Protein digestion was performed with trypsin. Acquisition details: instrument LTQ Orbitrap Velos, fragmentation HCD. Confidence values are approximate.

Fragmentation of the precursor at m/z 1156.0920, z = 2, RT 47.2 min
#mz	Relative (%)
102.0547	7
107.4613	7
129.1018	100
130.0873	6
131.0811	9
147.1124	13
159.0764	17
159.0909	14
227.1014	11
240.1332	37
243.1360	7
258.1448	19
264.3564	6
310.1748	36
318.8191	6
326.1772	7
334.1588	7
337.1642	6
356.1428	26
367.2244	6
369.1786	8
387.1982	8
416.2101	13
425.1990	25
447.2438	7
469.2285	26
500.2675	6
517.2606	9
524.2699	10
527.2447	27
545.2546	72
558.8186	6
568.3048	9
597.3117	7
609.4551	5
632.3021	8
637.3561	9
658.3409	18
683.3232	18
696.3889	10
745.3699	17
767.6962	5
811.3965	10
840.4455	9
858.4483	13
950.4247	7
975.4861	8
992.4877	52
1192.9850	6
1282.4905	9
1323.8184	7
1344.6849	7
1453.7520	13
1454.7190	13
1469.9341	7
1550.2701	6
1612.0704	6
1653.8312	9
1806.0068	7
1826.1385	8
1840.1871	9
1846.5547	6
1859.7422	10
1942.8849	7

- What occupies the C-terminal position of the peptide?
  K, lysine.

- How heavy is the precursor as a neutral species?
  2310.169 Da, which is the difference m/z − 1.00728 multiplied by 2.

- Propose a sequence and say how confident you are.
  SAEKEISLWFKPEELVDYK
Posterior probability: 0.99

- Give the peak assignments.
  102.0547 = imm. E, 129.1018 = y(1)-18, 130.0873 = y(1)-17, 131.0811 = a(2), 147.1124 = y(1), 159.0764 = b(2), 159.0909 = imm. W, 227.1014 = internal PE, 240.1332 = internal EK-18, 258.1448 = internal EK, 310.1748 = y(2), 356.1428 = internal PEE, 387.1982 = internal SLW, 416.2101 = b(4), 425.1990 = y(3), 469.2285 = internal PEEL, 500.2675 = internal EKEI, 517.2606 = a(5), 524.2699 = y(4), 527.2447 = b(5)-18, 545.2546 = b(5), 637.3561 = y(5), 658.3409 = b(6), 683.3232 = internal PEELVD, 745.3699 = b(7), 840.4455 = b(8)-18, 858.4483 = b(8), 975.4861 = y(8)-17, 992.4877 = y(8), 1453.7520 = y(11), 1653.8312 = y(13)

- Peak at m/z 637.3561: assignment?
  At m/z 637.3561: y(5), corresponding to the last 5 residues (LVDYK), charge 1+.

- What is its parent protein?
  Nucleoside diphosphate kinase B (NME2, P22392), residues 125 to 143.